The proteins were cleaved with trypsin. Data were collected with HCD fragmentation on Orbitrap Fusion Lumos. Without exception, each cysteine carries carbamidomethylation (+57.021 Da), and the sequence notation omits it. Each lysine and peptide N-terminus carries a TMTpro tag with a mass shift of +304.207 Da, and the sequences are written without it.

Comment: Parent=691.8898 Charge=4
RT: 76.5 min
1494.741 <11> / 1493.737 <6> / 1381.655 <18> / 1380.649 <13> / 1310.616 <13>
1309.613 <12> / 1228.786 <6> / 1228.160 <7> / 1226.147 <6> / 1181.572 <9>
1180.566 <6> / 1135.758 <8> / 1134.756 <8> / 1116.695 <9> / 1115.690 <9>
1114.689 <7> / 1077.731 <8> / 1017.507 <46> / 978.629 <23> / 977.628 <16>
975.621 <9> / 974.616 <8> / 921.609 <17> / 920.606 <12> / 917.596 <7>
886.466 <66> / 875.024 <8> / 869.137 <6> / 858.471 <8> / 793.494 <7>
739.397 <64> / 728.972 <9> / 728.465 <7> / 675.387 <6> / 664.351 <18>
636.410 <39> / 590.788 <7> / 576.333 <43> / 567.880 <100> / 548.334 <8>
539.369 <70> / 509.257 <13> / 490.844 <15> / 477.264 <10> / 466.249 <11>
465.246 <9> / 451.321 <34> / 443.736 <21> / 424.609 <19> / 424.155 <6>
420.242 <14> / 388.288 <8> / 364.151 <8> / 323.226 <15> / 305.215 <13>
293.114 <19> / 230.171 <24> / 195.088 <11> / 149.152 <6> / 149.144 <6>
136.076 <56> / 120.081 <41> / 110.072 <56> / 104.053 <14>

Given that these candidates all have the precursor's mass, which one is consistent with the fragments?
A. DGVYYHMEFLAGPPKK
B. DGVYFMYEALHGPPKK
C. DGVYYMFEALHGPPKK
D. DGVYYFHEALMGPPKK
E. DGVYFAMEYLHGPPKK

The answer is DGVYFMYEALHGPPKK, option B. Compare the matched b and y ions: 10 for A, 19 for B, 17 for C, 10 for D and 15 for E.

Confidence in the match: 0.99
Labelled peaks: 451.321 (y1 +K), 490.844 (y3^2 +PK), 1077.731 (y4 +P), 539.369 (y4^2), 1134.756 (y5 +G), 567.880 (y5^2), 636.410 (y6^2 +H), 424.609 (y6^3), 728.465 (y8^2 +AL), 420.242 (b1 +D), 477.264 (b2 +G), 576.333 (b3 +V), 739.397 (b4 +Y), 886.466 (b5 +F), 1017.507 (b6 +M), 1180.566 (b7 +Y), 1309.613 (b8 +E), 1380.649 (b9 +A), 1493.737 (b10 +L), 548.334 (a3), 858.471 (a5), 195.088 (internal-HG), 293.114 (internal-YE), 364.151 (internal-YEA), 424.155 (internal-MYE), 104.053 (imm M), 110.072 (imm H), 120.081 (imm F), 136.076 (imm Y), 305.215 (intact tag), 728.972 (y8^2+i), 1135.758 (y5+i), 1181.572 (b7+i), 1310.616 (b8+i), 1381.655 (b9+i)